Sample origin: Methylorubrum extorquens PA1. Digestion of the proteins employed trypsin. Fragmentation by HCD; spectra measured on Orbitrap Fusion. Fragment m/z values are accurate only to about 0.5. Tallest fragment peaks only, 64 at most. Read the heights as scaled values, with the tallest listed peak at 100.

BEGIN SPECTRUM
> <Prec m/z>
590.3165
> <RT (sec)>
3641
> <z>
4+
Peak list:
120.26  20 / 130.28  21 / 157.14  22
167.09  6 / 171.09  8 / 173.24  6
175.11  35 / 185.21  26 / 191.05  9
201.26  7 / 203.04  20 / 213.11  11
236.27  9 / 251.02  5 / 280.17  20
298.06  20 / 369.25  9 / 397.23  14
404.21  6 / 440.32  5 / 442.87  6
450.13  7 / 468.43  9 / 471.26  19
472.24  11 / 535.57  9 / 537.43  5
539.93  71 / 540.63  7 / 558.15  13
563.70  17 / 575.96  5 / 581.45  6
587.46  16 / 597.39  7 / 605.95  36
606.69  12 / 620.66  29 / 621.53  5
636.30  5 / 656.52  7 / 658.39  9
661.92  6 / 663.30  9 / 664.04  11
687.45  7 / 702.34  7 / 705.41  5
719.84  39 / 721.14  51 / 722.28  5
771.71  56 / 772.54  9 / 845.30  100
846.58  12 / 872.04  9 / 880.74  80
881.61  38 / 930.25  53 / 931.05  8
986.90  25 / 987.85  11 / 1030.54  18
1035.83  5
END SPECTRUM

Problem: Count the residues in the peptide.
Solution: Residues: 22.

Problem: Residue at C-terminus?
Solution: Arginine (R)

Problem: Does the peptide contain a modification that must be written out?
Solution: No, none to report.

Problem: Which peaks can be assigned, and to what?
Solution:
175.11: y1
471.26: y4
236.27: y4++
656.52: y6
605.95: y11++
663.30: y12++
442.87: y12+++
721.14: y13++
771.71: y14++
845.30: y15++
563.70: y15+++
587.46: y16+++
930.25: y17++
620.66: y17+++
986.90: y18++
1030.54: y19++
719.84: y20+++
203.04: b2
157.14: y1-H2O
880.74: y16++ or b17++
120.26: immonium F

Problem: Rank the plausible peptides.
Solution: TTPSIVAFTDDGERLVGQPAKR (prob. 0.99)

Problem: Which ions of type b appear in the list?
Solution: b2.

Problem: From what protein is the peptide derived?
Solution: Chaperone protein DnaK (dnaK, A9W6R7), residues 35 to 56.